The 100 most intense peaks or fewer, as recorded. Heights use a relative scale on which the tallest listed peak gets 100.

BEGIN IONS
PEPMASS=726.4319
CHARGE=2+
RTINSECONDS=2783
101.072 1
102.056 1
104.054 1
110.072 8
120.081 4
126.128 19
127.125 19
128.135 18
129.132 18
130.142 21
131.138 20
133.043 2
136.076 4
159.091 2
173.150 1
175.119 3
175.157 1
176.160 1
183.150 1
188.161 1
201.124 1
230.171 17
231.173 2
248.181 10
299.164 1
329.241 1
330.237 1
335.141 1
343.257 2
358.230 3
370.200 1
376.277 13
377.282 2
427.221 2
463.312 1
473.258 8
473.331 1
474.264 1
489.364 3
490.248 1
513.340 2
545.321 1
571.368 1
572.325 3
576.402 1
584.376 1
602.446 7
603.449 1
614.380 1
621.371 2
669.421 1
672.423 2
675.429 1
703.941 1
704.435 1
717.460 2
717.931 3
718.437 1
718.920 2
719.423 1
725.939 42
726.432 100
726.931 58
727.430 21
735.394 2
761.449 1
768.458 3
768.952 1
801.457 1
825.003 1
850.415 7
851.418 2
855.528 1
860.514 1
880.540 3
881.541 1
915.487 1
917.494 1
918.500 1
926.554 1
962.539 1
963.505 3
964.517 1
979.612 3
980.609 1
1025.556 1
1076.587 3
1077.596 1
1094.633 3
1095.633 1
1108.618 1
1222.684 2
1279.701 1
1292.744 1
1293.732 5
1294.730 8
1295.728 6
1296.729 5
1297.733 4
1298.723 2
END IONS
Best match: (+229.16)-QDVYDLLK(+229.16)
Confidence in the match: 99%
Next best: none in contention
Mods: a TMT 6/10/11-plex tag on the N-terminus and a TMT 6/10/11-plex tag on K8
Chemical formula: C61[13C]8H112N12[15N]2O19
Monoisotopic mass: 1450.8437 Da
Protein match: 26S proteasome non-ATPase regulatory subunit 1 (Psmd1, O88761)
Protein positions: 491-498
Protein's organism: Rattus norvegicus
Matched peaks: [(101.072, "Q immonium"), (126.128, "tag reporter"), (127.125, "tag reporter"), (128.135, "tag reporter"), (129.132, "tag reporter"), (130.142, "tag reporter"), (131.138, "tag reporter"), (136.076, "Y immonium"), (230.171, "tag ion"), (231.173, "tag ion isotope"), (330.237, "a1"), (358.230, "b1"), (376.277, "y1"), (377.282, "y1 isotope"), (473.258, "b2"), (474.264, "b2 isotope"), (489.364, "y2"), (572.325, "b3"), (602.446, "y3"), (603.449, "y3 isotope"), (717.931, "parent-17^2"), (718.437, "parent-17^2 isotope"), (726.432, "parent^2"), (726.931, "parent^2 isotope"), (727.430, "parent^2 2nd isotope"), (735.394, "b4"), (850.415, "b5"), (851.418, "b5 isotope"), (880.540, "y5"), (881.541, "y5 isotope"), (963.505, "b6"), (964.517, "b6 isotope"), (979.612, "y6"), (980.609, "y6 isotope"), (1076.587, "b7"), (1077.596, "b7 isotope"), (1094.633, "y7"), (1095.633, "y7 isotope")]

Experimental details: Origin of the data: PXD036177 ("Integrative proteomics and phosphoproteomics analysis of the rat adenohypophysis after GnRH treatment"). Organism: Rattus norvegicus. Digestion protease: trypsin. Setup: Q Exactive HF, HCD.